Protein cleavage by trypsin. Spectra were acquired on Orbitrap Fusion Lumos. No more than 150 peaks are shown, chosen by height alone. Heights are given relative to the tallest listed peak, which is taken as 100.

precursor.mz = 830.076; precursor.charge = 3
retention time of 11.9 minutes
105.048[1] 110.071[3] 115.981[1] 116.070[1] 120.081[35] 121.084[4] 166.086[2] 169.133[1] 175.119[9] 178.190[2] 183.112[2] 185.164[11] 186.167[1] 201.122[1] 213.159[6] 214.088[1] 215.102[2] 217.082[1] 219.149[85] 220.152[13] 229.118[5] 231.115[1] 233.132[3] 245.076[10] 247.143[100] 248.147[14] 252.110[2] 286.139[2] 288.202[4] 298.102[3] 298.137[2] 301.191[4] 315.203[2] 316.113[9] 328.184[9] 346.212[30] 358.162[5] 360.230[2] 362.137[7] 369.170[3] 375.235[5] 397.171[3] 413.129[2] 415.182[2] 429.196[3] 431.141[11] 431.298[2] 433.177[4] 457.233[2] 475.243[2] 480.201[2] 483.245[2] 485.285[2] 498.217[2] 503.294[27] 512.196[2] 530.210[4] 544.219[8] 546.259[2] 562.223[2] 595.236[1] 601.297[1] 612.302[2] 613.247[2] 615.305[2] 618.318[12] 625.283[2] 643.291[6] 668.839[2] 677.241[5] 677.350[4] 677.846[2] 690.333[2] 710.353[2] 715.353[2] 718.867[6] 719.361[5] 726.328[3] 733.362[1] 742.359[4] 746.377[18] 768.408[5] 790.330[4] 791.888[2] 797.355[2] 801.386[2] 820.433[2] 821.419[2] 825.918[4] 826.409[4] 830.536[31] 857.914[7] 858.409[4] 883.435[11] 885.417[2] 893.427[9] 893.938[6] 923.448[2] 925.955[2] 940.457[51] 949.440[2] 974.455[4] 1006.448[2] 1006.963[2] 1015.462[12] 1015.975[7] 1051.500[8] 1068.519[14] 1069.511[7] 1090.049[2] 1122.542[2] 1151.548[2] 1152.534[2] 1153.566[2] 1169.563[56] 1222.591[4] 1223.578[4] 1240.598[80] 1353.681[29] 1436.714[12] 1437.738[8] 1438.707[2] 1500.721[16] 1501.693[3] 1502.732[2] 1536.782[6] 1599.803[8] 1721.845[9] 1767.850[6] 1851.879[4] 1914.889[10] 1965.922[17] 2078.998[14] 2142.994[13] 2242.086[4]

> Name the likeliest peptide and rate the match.
VFVLDEADVM(ox)IATQGHQDQSIR
Estimated confidence: high, 99%

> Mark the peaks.
175.12 y1, 288.20 y2, 375.24 y3, 503.29 y4, 618.32 y5, 746.38 y6, 883.44 y7, 940.46 y8, 1068.52 y9, 1169.56 y10, 1240.60 y11, 1353.68 y12, 677.35 y12²⁺, 1500.72 y13, 857.91 y15²⁺, 893.43 y16²⁺, 1914.89 y17, 1015.46 y18²⁺, 2142.99 y19, 2242.09 y20, 247.14 b2, 346.21 b3, 485.29 y4-H2O, 601.30 y5-NH3, 1151.55 y10-H2O, 1152.53 y10-NH3, 1222.59 y11-H2O, 1223.58 y11-NH3, 668.84 y12-NH3²⁺, 1436.71 y13-CH4SO, 791.89 y14-NH3²⁺, 1721.85 y16-CH4SO, 1767.85 y16-H2O, 949.44 y17-NH3²⁺, 1965.92 y18-CH4SO, 1006.45 y18-H2O²⁺, 2079.00 y19-CH4SO, 219.15 a2, 183.11 SI-H2O internal, 185.16 VL-CO internal, 201.12 SI internal, 213.16 VL internal, 215.10 DV internal, 217.08 DE-CO internal, 229.12 LD internal, 245.08 DE internal, 286.14 ADV internal, 298.10 DEA-H2O internal, 316.11 DEA internal, 328.18 VLD internal, 358.16 LDE internal, 360.23 FVL internal, 362.14 DVM(ox) internal, 415.18 EADV internal, 429.20 LDEA internal, 431.14 DEAD internal, 433.18 ADVM(ox) internal, 110.07 immonium H, 120.08 immonium F, 121.08 immonium F iso1, 186.17 VL-CO internal iso1, 220.15 a2 iso1, 248.15 b2 iso1, 677.85 y12²⁺ iso1, 858.41 y15²⁺ iso1